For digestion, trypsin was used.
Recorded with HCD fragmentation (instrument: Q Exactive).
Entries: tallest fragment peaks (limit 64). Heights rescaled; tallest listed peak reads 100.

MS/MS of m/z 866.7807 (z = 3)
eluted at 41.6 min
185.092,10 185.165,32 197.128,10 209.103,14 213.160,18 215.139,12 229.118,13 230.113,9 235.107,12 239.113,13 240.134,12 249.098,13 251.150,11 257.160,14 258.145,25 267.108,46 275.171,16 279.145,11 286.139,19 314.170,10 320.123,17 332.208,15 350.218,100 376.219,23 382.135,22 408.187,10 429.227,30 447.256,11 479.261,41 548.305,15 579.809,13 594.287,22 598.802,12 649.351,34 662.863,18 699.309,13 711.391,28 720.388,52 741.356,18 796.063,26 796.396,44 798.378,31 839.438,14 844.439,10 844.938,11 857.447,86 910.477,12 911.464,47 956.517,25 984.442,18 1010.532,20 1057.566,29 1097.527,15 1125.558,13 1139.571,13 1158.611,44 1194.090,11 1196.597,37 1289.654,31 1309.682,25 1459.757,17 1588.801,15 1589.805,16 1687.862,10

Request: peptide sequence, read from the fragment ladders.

Precursor m/z 866.7807, charge 3+, neutral mass 2597.320 Da.

y series, read from the C-terminus, beginning at water plus a proton (19.018):
y2 275.171: +256.153 = possibly K + Q
y3 376.219: +101.048 = T
y4 447.256: +71.037 = A
y5 548.305: +101.049 = T
y6 649.351: +101.046 = T
y7 720.388: +71.037 = A
y8 857.447: +137.059 = H
y9 956.517: +99.070 = V
y10 1057.566: +101.049 = T
y11 1158.611: +101.045 = T
y12 1289.654: +131.043 = M
y14 1459.757: +170.103 = possibly A + V, or G + L/I
y15 1588.801: +129.044 = E
y16 1687.862: +99.061 = V
What is left from the last y ion to MH+: 910.47 = residues left unassigned

b ladder (N-terminus first), start = proton (1.007):
b2 213.160: +212.153 = possibly L/I + V
b3 350.218: +137.058 = H
b4 479.261: +129.043 = E
b5 594.287: +115.026 = maybe D
b6 741.356: +147.069 = F
b7 798.378: +57.022 = G
b8 911.464: +113.086 = L/I
b9 1010.532: +99.068 = V
b10 1139.571: +129.039 = E
b11 1196.597: +57.026 = G
b12 1309.682: +113.085 = L/I

Combined: <212.153>HE<115.026>FGLVEGLMTTVHATTAT<256.153>. These steps give only the mass of each gap. L stands for leucine or isoleucine, which have the same mass.

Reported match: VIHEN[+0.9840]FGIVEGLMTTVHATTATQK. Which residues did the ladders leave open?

VI weighs 212.152, for the gap of 212.153.
N[+0.9840] weighs 115.027, for the gap of 115.026.
QK weighs 256.154, for the gap of 256.153.
Total: 2597.316 Da calculated, 2597.320 Da from the precursor.

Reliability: 99%
Annotated peaks: 275.17 = y2 +QK; 376.22 = y3 +T; 447.26 = y4 +A; 548.31 = y5 +T; 649.35 = y6 +T; 720.39 = y7 +A; 857.45 = y8 +H; 429.23 = y8++; 956.52 = y9 +V; 1057.57 = y10 +T; 1158.61 = y11 +T; 579.81 = y11++; 1289.65 = y12 +M; 1459.76 = y14 +GL; 1588.80 = y15 +E; 1687.86 = y16 +V; 844.44 = y16++; 796.06 = y22+++; 213.16 = b2 +VI; 350.22 = b3 +H; 479.26 = b4 +E; 240.13 = b4++; 594.29 = b5 +N[+0.9840]; 741.36 = b6 +F; 798.38 = b7 +G; 911.46 = b8 +I; 1010.53 = b9 +V; 1139.57 = b10 +E; 1196.60 = b11 +G; 598.80 = b11++; 1309.68 = b12 +L; 257.16 = y2-H2O; 258.15 = y2-NH3; 839.44 = y8-H2O; 332.21 = b3-H2O; 185.17 = a2; 209.10 = int(HA); 229.12 = int(VE); 230.11 = int(TQ); 239.11 = int(HE-CO); 249.10 = int(HE-H2O); 251.15 = int(IH); 267.11 = int(HE); 286.14 = int(VEG); 320.12 = int(N[+0.9840]FG); 382.14 = int(HEN[+0.9840]); 796.40 = y22+++ isotope; 844.94 = y16++ isotope; 1589.81 = y15 isotope